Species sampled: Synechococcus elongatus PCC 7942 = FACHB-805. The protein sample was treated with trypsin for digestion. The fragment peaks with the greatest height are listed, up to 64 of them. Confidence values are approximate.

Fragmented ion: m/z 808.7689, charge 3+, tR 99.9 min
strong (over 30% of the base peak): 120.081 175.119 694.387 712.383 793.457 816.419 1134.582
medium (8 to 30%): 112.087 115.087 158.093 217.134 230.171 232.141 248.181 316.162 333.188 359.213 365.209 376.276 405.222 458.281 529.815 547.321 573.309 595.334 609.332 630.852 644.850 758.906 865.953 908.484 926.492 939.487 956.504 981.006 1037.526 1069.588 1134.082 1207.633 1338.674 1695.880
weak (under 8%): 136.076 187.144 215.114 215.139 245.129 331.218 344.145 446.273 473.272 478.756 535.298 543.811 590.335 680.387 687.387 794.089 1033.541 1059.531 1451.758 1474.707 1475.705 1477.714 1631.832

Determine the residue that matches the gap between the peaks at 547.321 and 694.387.
The residue mass of phenylalanine (F) is 147.068, which matches the gap of 147.066.

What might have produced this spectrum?
(tmt)-EVDRPFLMAVEDVFTITGR
Conf.: 99%
Other contenders: nothing close

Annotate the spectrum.
112.087 (immonium R-17) | 120.081 (immonium F) | 158.093 (y1-17) | 175.119 (y1) | 187.144 (int. TI-28) | 215.114 (y2-17) | 215.139 (int. TI) | 217.134 (int. PF-28) | 230.171 (whole tag) | 232.141 (y2) | 245.129 (int. PF) | 316.162 (y3-17) | 331.218 (a1) | 333.188 (y3) | 344.145 (int. VED) | 359.213 (b1) | 365.209 (b4^2) | 405.222 (b5-17^2) | 446.273 (y4) | 458.281 (b2) | 478.756 (b6-17^2) | 535.298 (b7-17^2) | 543.811 (b7^2) | 547.321 (y5) | 573.309 (b3) | 609.332 (b8^2) | 644.850 (b9^2) | 694.387 (y6) | 712.383 (b4-17) | 758.906 (b11^2) | 793.457 (y7) | 816.419 (b12^2) | 865.953 (b13^2) | 908.484 (y8) | 926.492 (y16^2) | 939.487 (b14^2) | 956.504 (b6-17) | 981.006 (b15-18^2) | 1033.541 (y18^2) | 1037.526 (y9) | 1069.588 (b7-17) | 1207.633 (y11) | 1338.674 (y12) | 1451.758 (y13) | 1631.832 (b12) | 1695.880 (y15)

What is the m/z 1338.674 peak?
mz=1338.674; ion=y12; description=the last 12 residues (MAVEDVFTITGR), charge 1+